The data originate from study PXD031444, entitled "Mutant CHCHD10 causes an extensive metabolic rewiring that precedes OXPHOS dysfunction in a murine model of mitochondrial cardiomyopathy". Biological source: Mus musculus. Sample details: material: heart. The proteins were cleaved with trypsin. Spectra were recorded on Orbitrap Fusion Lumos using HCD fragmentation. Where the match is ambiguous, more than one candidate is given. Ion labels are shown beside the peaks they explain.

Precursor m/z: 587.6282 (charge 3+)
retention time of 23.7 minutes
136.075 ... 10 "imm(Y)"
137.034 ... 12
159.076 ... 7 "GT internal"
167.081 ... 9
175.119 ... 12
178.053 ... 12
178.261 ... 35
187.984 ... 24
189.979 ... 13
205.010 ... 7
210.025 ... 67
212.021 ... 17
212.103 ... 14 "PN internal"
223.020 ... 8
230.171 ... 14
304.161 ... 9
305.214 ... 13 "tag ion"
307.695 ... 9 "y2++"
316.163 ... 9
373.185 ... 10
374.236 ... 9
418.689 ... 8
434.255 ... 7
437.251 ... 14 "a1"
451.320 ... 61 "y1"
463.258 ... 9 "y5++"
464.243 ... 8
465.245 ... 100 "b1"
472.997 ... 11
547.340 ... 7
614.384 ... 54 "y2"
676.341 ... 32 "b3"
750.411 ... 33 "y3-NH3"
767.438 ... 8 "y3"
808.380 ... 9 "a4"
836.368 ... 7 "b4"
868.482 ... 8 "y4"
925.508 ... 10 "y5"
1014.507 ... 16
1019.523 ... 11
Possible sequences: {"[+304.2071]-C[+57.0215]PNC[+57.0215]GTH[+15.9949]YK[+304.2071]": "90%"}
Calculated mass: 1759.8631 Da; Precursor error: -0.2 ppm; Matched intensity: 54%; Bonds covered: 7 of 8; Precursor neutral mass: 1759.863 Da